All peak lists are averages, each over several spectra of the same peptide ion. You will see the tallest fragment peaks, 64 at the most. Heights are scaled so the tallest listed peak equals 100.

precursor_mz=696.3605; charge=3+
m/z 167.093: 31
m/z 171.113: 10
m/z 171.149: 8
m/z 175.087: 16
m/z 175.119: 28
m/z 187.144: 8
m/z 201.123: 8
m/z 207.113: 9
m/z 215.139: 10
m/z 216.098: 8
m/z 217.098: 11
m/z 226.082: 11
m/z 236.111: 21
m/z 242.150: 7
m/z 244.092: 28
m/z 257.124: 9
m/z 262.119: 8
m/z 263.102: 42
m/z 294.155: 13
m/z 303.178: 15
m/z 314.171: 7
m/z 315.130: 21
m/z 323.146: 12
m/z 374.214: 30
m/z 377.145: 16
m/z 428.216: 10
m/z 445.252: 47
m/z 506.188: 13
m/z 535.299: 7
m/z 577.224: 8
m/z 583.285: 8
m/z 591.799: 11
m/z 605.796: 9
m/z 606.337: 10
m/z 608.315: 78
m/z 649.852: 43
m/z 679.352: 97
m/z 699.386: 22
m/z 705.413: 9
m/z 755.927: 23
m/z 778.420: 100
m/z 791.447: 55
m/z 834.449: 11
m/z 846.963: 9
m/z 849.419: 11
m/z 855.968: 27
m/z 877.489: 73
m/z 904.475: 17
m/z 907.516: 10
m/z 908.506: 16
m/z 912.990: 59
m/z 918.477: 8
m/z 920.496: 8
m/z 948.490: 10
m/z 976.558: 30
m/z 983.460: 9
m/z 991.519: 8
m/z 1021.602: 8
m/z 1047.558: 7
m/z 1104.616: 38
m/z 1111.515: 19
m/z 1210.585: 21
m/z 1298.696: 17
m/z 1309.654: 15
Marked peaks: 175.119 y1; 303.178 y3; 374.214 y4; 445.252 y5; 608.315 y6; 679.352 y7; 778.420 y8; 877.489 y9; 976.558 y10; 1104.616 y11; 1298.696 y12; 649.852 y12 2+; 699.386 y13 2+; 755.927 y14 2+; 791.447 y15 2+; 855.968 y16 2+; 912.990 y17 2+; 263.102 b2; 377.145 b3; 506.188 b4; 577.224 b5; 983.460 b8; 1111.515 b9; 1210.585 b10; 605.796 b10 2+; 1309.654 b11; 846.963 y16-H2O 2+; 904.475 y17-NH3 2+; 171.113 int. VA; 216.098 int. NE-CO; 226.082 int. NE-H2O; 244.092 int. NE; 262.119 int. FN; 294.155 int. VH[Carbamidomethyl]; 314.171 int. EAL; 315.130 int. NEA; 323.146 int. H[Carbamidomethyl]Q; 428.216 int. NEAL; 535.299 int. LVH[Carbamidomethyl]Q
Sequence: DFNEALVH[Carbamidomethyl]QVVVAYAAGAR, 99%
Mods: carbamidomethylation on H8; Calculated monoisotopic mass: 2086.0596 Da; Backbone bonds with an ion: 16 of 18; Residues the ladder does not order: D1-F2, G17-A18

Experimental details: The sample was sourced from Escherichia coli. Peptides were fragmented with HCD.